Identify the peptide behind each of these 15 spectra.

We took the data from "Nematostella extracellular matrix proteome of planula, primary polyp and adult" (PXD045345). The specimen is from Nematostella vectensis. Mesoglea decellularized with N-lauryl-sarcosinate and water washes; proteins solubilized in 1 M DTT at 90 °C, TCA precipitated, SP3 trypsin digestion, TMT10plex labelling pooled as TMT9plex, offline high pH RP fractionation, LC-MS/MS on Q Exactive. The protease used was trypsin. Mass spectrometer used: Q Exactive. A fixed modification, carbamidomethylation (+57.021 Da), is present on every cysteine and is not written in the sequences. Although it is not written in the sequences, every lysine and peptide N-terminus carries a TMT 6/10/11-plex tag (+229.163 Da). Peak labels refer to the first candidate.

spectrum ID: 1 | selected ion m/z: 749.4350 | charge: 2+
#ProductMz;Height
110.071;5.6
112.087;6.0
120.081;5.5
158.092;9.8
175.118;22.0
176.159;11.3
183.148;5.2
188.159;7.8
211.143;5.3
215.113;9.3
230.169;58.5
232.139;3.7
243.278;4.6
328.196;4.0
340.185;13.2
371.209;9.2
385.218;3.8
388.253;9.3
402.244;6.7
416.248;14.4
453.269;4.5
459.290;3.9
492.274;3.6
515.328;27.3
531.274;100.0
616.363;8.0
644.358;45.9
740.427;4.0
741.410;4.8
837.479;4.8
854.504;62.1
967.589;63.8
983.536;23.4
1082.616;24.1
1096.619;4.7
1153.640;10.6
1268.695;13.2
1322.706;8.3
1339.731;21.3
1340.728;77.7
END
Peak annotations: 175.118: y1 +R, 232.139: y2 +G, 402.244: y4 +GL, 515.328: y5 +L, 967.589: y9, 1082.616: y10 +D, 416.248: b1 +W, 531.274: b2 +D, 644.358: b3 +I, 741.410: b4 +P, 983.536: b6 +IE, 1096.619: b7 +L, 1153.640: b8 +G, 158.092: y1-NH3, 215.113: y2-NH3, 328.196: y3-NH3, 385.218: y4-NH3, 837.479: y8-NH3, 388.253: a1, 616.363: a3, 740.427: parent-H2O++, 183.148: internal IP-CO, 211.143: internal IP, 340.185: internal PIE, 453.269: internal IPIE, 112.087: immonium R-NH3, 230.169: whole tag
Hits:
#1 WDIPIELGLGR | firm, 98%
Precursor mass error: +0.0 ppm
Intensity explained: 68%
Backbone bonds with an ion: 9 of 10
Protein's organism: Nematostella vectensis

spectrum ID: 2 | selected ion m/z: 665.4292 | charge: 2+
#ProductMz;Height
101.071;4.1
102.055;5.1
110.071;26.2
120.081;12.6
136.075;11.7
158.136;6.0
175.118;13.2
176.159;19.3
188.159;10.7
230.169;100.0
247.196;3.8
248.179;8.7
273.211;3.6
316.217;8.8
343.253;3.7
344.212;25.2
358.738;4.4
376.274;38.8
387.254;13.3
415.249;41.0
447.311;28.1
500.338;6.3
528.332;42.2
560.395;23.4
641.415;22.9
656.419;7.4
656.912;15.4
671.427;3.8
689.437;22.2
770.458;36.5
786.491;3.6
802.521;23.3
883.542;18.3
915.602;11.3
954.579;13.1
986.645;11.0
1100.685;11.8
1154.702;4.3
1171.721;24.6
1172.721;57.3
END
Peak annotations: 376.274: y1 +K, 447.311: y2 +A, 560.395: y3 +L, 689.437: y4 +E, 802.521: y5 +L, 915.602: y6 +L, 986.645: y7 +A, 344.212: b1 +N, 415.249: b2 +A, 528.332: b3 +L, 641.415: b4 +L, 770.458: b5 +E, 883.542: b6 +L, 954.579: b7 +A, 671.427: y4-H2O, 316.217: a1, 387.254: a2, 500.338: a3, 656.419: parent-H2O++, 656.912: parent-NH3++, 102.055: immonium E, 230.169: whole tag
Hits:
#1 NALLELAK | firm, 99%
Precursor mass error: +0.4 ppm
Intensity explained: 69%
Backbone bonds with an ion: 7 of 7
Protein's organism: Nematostella vectensis

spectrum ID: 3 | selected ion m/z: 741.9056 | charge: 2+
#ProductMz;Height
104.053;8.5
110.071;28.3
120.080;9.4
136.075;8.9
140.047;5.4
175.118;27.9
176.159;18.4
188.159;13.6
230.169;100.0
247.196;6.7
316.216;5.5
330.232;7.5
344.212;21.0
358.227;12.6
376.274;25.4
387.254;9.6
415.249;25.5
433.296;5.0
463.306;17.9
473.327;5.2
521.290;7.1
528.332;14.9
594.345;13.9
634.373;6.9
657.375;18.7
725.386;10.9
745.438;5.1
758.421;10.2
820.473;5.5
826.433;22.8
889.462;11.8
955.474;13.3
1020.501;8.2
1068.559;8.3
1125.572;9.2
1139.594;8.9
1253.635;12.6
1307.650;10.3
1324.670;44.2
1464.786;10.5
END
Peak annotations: 376.274: y1 +K, 463.306: y2 +S, 594.345: y3 +M, 725.386: y4 +M, 826.433: y5 +T, 955.474: y6 +E, 1068.559: y7 +L, 1139.594: y8 +A, 344.212: b1 +N, 415.249: b2 +A, 528.332: b3 +L, 657.375: b4 +E, 758.421: b5 +T, 889.462: b6 +M, 1020.501: b7 +M, 316.216: a1, 387.254: a2, 104.053: immonium M, 230.169: whole tag
Hits:
#1 NALETMMSK | firm, 99%
Precursor mass error: -1.4 ppm
Intensity explained: 58%
Backbone bonds with an ion: 8 of 8
Protein's organism: Nematostella vectensis

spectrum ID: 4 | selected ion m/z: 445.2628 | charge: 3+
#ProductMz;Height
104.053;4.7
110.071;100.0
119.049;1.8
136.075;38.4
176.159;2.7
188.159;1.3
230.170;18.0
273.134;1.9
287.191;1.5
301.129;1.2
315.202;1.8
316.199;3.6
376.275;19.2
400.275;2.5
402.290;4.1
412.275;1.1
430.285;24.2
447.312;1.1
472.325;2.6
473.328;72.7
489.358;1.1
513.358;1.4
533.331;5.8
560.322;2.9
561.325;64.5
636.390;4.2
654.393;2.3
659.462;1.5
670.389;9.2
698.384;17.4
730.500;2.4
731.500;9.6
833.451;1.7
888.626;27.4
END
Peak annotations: 376.275: y1 +K, 473.328: y2 +P, 636.390: y3 +Y, 430.285: b2 +SI, 561.325: b3 +M, 698.384: b4 +H, 412.275: b2-H2O, 402.290: a2, 533.331: a3, 670.389: a4, 273.134: internal HY-CO, 301.129: internal HY, 104.053: immonium M, 110.071: immonium H, 136.075: immonium Y, 230.170: whole tag
Hits:
#1 SIMHYPK | firm, 98%
Precursor mass error: +2.7 ppm
Intensity explained: 85%
Backbone bonds with an ion: 5 of 6
Protein's organism: Nematostella vectensis

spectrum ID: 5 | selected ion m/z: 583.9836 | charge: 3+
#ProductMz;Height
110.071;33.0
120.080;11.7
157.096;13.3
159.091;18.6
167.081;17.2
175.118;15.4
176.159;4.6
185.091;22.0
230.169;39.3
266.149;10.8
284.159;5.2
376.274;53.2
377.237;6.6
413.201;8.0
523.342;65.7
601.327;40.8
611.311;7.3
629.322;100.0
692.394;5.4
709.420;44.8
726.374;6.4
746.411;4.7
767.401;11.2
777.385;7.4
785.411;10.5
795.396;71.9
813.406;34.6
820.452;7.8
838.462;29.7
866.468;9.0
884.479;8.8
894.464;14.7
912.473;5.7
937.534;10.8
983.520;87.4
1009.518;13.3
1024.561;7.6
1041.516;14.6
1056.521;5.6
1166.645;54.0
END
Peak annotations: 376.274: y1 +K, 523.342: y2 +F, 709.420: y3 +W, 838.462: y4 +E, 937.534: y5 +V, 1024.561: y6 +S, 377.237: b1 +F, 629.322: b3 +DH, 726.374: b4 +P, 813.406: b5 +S, 912.473: b6 +V, 1041.516: b7 +E, 692.394: y3-NH3, 820.452: y4-H2O, 611.311: b3-H2O, 795.396: b5-H2O, 894.464: b6-H2O, 601.327: a3, 785.411: a5, 884.479: a6, 157.096: internal PS-CO, 167.081: internal PS-H2O, 185.091: internal PS, 266.149: internal PSV-H2O, 284.159: internal PSV, 413.201: internal PSVE, 110.071: immonium H, 120.080: immonium F, 159.091: immonium W, 230.169: whole tag
Hits:
#1 FDHPSVEWFK | firm, 99%
Precursor mass error: -0.1 ppm
Intensity explained: 77%
Backbone bonds with an ion: 8 of 9
Protein's organism: Nematostella vectensis

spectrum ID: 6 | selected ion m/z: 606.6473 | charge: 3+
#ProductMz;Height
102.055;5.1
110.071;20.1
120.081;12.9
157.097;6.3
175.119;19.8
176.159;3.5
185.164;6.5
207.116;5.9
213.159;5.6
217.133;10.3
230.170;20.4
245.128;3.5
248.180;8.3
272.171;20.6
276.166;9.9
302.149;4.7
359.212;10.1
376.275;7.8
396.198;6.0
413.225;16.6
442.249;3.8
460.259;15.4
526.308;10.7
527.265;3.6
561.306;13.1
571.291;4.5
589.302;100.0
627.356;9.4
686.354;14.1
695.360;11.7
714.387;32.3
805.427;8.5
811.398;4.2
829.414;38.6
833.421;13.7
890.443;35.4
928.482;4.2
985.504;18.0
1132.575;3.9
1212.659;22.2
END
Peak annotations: 175.119: y1 +R, 276.166: y2 +T, 413.225: y3 +H, 207.116: y3++, 526.308: y4 +I, 627.356: y5 +T, 714.387: y6 +S, 829.414: y7 +D, 928.482: y8 +V, 985.504: y9 +G, 1132.575: y10 +F, 359.212: b1 +E, 460.259: b2 +T, 589.302: b3 +E, 686.354: b4 +P, 833.421: b5 +F, 890.443: b6 +G, 396.198: y3-NH3, 811.398: y7-H2O, 442.249: b2-H2O, 571.291: b3-H2O, 561.306: a3, 805.427: a5, 157.097: internal GV, 217.133: internal PF-CO, 245.128: internal PF, 302.149: internal PFG, 102.055: immonium E, 110.071: immonium H, 120.081: immonium F, 230.170: whole tag
Hits:
#1 ETEPFGVDSTIHTR | firm, 99%
Precursor mass error: +2.3 ppm
Intensity explained: 84%
Backbone bonds with an ion: 13 of 13
Protein's organism: Nematostella vectensis

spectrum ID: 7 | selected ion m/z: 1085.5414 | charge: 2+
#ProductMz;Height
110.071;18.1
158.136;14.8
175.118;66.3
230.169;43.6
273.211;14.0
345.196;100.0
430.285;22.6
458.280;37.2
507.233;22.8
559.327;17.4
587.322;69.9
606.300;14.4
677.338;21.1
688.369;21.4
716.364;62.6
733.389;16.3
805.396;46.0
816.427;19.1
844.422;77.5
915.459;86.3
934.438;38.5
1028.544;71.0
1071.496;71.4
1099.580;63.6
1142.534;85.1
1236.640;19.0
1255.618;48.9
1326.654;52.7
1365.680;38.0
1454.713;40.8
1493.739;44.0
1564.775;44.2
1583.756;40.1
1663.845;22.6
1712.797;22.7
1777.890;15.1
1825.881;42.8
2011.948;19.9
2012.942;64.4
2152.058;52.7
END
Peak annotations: 175.118: y1 +R, 507.233: y4 +NSM, 606.300: y5 +V, 677.338: y6 +A, 805.396: y7 +Q, 934.438: y8 +E, 1071.496: y9 +H, 1142.534: y10 +A, 1255.618: y11 +L, 1326.654: y12 +A, 1454.713: y13 +Q, 1583.756: y14 +E, 1712.797: y15 +E, 1825.881: y16 +L, 345.196: b1 +D, 458.280: b2 +L, 587.322: b3 +E, 716.364: b4 +E, 844.422: b5 +Q, 915.459: b6 +A, 1028.544: b7 +L, 1099.580: b8 +A, 1236.640: b9 +H, 1365.680: b10 +E, 1493.739: b11 +Q, 1564.775: b12 +A, 1663.845: b13 +V, 1777.890: b14 +N, 430.285: a2, 559.327: a3, 688.369: a4, 816.427: a5, 110.071: immonium H, 230.169: whole tag
Hits:
#1 DLEEQALAHEQAVNSMR | firm, 99%
Precursor mass error: -0.2 ppm
Intensity explained: 89%
Backbone bonds with an ion: 15 of 16
Protein's organism: Nematostella vectensis

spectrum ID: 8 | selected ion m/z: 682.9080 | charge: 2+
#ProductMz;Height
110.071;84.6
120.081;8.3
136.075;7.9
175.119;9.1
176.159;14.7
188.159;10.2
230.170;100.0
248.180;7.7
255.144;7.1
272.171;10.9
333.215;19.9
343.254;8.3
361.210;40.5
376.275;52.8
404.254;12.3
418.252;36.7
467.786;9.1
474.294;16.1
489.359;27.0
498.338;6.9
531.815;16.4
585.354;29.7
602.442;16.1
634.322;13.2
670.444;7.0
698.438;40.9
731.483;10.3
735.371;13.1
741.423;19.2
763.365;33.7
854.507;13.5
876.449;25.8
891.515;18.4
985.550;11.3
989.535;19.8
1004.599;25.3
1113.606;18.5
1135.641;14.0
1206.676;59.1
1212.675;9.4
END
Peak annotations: 376.275: y1 +K, 489.359: y2 +L, 602.442: y3 +I, 731.483: y4 +E, 891.515: y5 +C, 1004.599: y6 +L, 361.210: b1 +M, 474.294: b2 +L, 634.322: b3 +C, 763.365: b4 +E, 876.449: b5 +I, 989.535: b6 +L, 333.215: a1, 735.371: a4, 230.170: whole tag
Hits:
#1 MLCEILK | firm, 99%
Precursor mass error: +3.0 ppm
Intensity explained: 48%
Backbone bonds with an ion: 6 of 6
Protein's organism: Nematostella vectensis

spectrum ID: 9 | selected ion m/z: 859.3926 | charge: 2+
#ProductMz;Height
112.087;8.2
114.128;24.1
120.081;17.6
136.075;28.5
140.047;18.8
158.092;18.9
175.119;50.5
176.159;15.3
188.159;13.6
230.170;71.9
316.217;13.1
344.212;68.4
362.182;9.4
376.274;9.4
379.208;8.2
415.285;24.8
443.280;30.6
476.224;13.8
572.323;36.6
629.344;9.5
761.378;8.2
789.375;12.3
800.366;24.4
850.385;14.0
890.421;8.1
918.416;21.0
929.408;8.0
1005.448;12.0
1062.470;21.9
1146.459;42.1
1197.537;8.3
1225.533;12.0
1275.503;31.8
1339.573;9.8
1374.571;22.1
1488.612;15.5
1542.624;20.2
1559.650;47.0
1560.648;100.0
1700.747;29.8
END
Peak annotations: 175.119: y1 +R, 379.208: y3 +GF, 800.366: y7, 929.408: y8 +E, 1146.459: y10 +GC, 1275.503: y11 +E, 1374.571: y12 +V, 344.212: b1 +N, 443.280: b2 +V, 572.323: b3 +E, 629.344: b4 +G, 789.375: b5 +C, 918.416: b6 +E, 1005.448: b7 +S, 1062.470: b8 +G, 1225.533: b9 +Y, 1339.573: b10 +N, 158.092: y1-NH3, 362.182: y3-NH3, 476.224: y4-NH3, 316.217: a1, 415.285: a2, 761.378: a5, 890.421: a6, 1197.537: a9, 850.385: parent-H2O++, 112.087: immonium R-NH3, 120.081: immonium F, 136.075: immonium Y, 230.170: whole tag
Hits:
#1 NVEGCESGYNGFR | firm, 99%
Precursor mass error: -1.3 ppm
Intensity explained: 69%
Backbone bonds with an ion: 11 of 12
Protein's organism: Nematostella vectensis

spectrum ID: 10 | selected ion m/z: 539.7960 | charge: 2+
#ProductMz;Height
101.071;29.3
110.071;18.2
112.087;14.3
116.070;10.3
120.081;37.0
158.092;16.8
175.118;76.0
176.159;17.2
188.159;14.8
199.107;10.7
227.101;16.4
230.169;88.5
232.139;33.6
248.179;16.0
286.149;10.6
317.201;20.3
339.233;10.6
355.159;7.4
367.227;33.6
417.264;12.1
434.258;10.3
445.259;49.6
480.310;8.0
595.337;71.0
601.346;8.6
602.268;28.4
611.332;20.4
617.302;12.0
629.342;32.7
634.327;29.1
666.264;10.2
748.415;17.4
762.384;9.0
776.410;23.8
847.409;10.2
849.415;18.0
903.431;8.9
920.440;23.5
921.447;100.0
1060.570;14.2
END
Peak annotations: 175.118: y1 +R, 634.327: y5, 762.384: y6 +Q, 317.201: b1 +S, 445.259: b2 +Q, 629.342: b4 +PS, 776.410: b5 +F, 158.092: y1-NH3, 286.149: y2-NH3, 617.302: y5-NH3, 611.332: b4-H2O, 417.264: a2, 601.346: a4, 748.415: a5, 101.071: immonium Q, 112.087: immonium R-NH3, 120.081: immonium F, 230.169: whole tag
Hits:
#1 SQPSFQR | firm, 99%
Precursor mass error: +0.4 ppm
Intensity explained: 51%
Backbone bonds with an ion: 5 of 6
Protein's organism: Nematostella vectensis

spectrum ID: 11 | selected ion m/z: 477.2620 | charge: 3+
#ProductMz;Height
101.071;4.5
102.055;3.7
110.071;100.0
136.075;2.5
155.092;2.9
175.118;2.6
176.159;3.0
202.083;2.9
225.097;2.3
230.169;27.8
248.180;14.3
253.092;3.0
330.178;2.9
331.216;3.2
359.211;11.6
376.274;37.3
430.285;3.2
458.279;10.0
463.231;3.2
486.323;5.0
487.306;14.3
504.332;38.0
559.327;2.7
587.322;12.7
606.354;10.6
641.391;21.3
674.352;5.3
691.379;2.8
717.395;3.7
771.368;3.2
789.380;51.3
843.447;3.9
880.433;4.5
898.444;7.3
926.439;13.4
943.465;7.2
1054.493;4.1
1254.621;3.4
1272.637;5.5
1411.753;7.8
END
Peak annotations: 376.274: y1 +K, 504.332: y2 +Q, 641.391: y3 +H, 843.447: y5 +SD, 359.211: b1 +E, 458.279: b2 +V, 587.322: b3 +E, 674.352: b4 +S, 789.380: b5 +D, 926.439: b6 +H, 1054.493: b7 +Q, 486.323: y2-H2O, 487.306: y2-NH3, 771.368: b5-H2O, 331.216: a1, 430.285: a2, 559.327: a3, 898.444: a6, 225.097: internal DH-CO, 253.092: internal DH, 101.071: immonium Q, 102.055: immonium E, 110.071: immonium H, 230.169: whole tag
Hits:
#1 EVESDHQK | firm, 99%
Precursor mass error: +1.9 ppm
Intensity explained: 83%
Backbone bonds with an ion: 7 of 7
Protein's organism: Nematostella vectensis

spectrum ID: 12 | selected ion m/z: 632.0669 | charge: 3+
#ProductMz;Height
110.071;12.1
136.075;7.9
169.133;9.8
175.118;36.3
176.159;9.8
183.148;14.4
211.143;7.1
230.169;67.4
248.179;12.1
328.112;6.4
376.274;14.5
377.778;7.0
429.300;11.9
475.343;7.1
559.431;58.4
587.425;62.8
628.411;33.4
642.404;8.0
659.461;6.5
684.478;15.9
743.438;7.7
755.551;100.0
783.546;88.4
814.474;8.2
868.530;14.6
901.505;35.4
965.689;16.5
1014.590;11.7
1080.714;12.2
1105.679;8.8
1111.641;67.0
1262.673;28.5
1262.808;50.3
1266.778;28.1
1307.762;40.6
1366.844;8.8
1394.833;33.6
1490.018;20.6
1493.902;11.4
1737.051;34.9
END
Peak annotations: 175.118: y1 +R, 628.411: y5, 743.438: y6 +D, 814.474: y7 +A, 901.505: y8 +S, 1014.590: y9 +L, 1111.641: y10 +P, 1307.762: y12 +PV, 587.425: b1 +K, 684.478: b2 +P, 783.546: b3 +V, 1080.714: b6 +PLS, 1266.778: b8 +AD, 1394.833: b9 +Q, 1493.902: b10 +V, 559.431: a1, 755.551: a3, 1366.844: a9, 183.148: internal PL-CO, 211.143: internal PL, 230.169: whole tag
Hits:
#1 KPVPLSADQVLLR | firm, 99%
Precursor mass error: -1.5 ppm
Intensity explained: 72%
Backbone bonds with an ion: 11 of 12
Protein's organism: Nematostella vectensis

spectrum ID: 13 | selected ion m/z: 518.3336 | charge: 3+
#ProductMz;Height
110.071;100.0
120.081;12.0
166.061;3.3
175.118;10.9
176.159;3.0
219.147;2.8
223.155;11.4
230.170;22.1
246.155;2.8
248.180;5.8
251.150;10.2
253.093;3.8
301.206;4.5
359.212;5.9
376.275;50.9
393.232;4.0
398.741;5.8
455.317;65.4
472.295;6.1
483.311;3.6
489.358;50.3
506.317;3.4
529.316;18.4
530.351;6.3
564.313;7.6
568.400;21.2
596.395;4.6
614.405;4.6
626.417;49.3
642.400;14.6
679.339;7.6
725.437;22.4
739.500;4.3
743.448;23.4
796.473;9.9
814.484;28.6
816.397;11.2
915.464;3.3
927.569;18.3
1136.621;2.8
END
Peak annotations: 376.275: y1 +K, 489.358: y2 +I, 626.417: y3 +H, 739.500: y4 +L, 359.212: b1 +E, 472.295: b2 +I, 529.316: b3 +G, 642.400: b4 +I, 743.448: b5 +T, 814.484: b6 +A, 927.569: b7 +L, 725.437: b5-H2O, 796.473: b6-H2O, 614.405: a4, 223.155: internal LH-CO, 251.150: internal LH, 110.071: immonium H, 230.170: whole tag
Hits:
#1 EIGITALHIK | firm, 99%
Precursor mass error: +2.3 ppm
Intensity explained: 70%
Backbone bonds with an ion: 9 of 9
Protein's organism: Nematostella vectensis

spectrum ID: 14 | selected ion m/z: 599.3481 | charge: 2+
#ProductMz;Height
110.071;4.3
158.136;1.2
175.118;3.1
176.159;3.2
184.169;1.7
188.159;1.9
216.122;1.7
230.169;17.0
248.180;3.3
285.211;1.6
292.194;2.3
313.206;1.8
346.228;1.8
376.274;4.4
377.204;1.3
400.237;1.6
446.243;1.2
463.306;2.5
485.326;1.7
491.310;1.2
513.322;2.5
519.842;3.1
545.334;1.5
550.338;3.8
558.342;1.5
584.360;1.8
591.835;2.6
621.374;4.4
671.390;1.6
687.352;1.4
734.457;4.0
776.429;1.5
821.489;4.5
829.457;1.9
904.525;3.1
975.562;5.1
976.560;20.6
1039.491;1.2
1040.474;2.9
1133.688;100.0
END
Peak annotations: 376.274: y1 +K, 463.306: y2 +S, 550.338: y3 +S, 621.374: y4 +A, 734.457: y5 +I, 821.489: y6 +S, 377.204: b1 +M[Oxidation], 400.237: b2-CH4SO, 513.322: b3-CH4SO, 584.360: b4-CH4SO, 671.390: b5-CH4SO, 230.169: whole tag
Hits:
#1 M[Oxidation]SIASSK | good, 90%
Precursor mass error: -2.0 ppm
Intensity explained: 22%
Backbone bonds with an ion: 6 of 6
Protein's organism: Nematostella vectensis

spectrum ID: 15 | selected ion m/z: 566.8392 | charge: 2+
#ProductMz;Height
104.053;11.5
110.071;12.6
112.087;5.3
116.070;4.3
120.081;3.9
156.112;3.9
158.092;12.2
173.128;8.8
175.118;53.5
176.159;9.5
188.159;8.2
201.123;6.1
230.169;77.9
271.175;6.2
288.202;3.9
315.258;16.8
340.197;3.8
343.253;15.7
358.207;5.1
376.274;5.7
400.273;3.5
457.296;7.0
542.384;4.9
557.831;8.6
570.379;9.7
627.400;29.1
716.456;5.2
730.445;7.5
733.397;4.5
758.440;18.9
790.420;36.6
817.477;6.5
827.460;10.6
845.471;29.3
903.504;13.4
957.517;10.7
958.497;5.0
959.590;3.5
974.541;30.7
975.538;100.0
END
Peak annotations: 175.118: y1 +R, 288.202: y2 +I, 733.397: y7, 790.420: y8 +G, 343.253: b1 +I, 400.273: b2 +G, 457.296: b3 +G, 570.379: b4 +L, 627.400: b5 +G, 758.440: b6 +M, 845.471: b7 +S, 158.092: y1-NH3, 271.175: y2-NH3, 358.207: y3-NH3, 827.460: b7-H2O, 315.258: a1, 542.384: a4, 730.445: a6, 817.477: a7, 557.831: parent-H2O++, 173.128: internal SI-CO, 201.123: internal SI, 104.053: immonium M, 112.087: immonium R-NH3, 230.169: whole tag
Hits:
#1 IGGLGMSIR | firm, 99%
Precursor mass error: +0.1 ppm
Intensity explained: 64%
Backbone bonds with an ion: 8 of 8
Protein's organism: Nematostella vectensis